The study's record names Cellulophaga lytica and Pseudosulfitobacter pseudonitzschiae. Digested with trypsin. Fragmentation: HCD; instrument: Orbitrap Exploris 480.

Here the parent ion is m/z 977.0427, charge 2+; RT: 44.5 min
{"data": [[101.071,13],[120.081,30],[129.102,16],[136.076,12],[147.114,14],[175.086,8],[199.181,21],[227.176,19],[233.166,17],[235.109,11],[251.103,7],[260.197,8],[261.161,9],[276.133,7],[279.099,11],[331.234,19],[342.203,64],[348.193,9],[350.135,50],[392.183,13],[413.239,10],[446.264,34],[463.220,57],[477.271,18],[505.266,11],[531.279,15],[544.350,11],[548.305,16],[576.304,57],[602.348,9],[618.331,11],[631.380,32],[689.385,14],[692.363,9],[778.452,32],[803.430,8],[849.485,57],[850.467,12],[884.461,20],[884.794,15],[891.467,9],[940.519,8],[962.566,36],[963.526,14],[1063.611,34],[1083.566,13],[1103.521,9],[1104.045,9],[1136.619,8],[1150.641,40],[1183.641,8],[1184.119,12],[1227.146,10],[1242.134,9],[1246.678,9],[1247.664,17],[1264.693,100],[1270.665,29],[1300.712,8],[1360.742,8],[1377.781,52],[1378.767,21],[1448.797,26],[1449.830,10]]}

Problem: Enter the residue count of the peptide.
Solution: It has 18 residues.

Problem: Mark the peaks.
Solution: 1264.693 (y12) | 342.203 (b3) | 463.220 (internal LDYA) | 849.485 (y8) | 576.304 (b5) | 1377.781 (y13) | 350.135 (internal DYA) | 1150.641 (y11) | 962.566 (y9) | 1063.611 (y10) | 631.380 (y6) | 778.452 (y7) | 120.081 (imm. F) | 1448.797 (y14) | 199.181 (a2) | 331.234 (y3) | 227.176 (b2) | 477.271 (a4) | 1247.664 (y12-NH3) | 548.305 (a5) | 129.102 (y1-H2O) | 689.385 (b6) | 147.114 (y1) | 392.183 (internal LDY) | 136.076 (imm. Y) | 235.109 (internal YA) | 505.266 (b4) | 279.099 (internal DY) | 544.350 (y5) | 1246.678 (y12-H2O) | 348.193 (internal YAI) | 803.430 (b7) | 1360.742 (y13-NH3) | 260.197 (y2) | 251.103 (internal DY-CO)

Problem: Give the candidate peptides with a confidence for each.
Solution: LLDYAINSTLAFSNVALK (firm, 99%)

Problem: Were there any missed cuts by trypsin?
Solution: None present.

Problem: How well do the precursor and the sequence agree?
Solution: By calculation the m/z is 977.0382, which means an error of +4.6 ppm.

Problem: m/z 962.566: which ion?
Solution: At m/z 962.566 the ion is y9, which denotes the last 9 residues (LAFSNVALK), charge 1+.

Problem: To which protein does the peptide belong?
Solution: DUF58 domain-containing protein (Celly_0212, F0RGM2, Cellulophaga lytica), residues 259 to 276.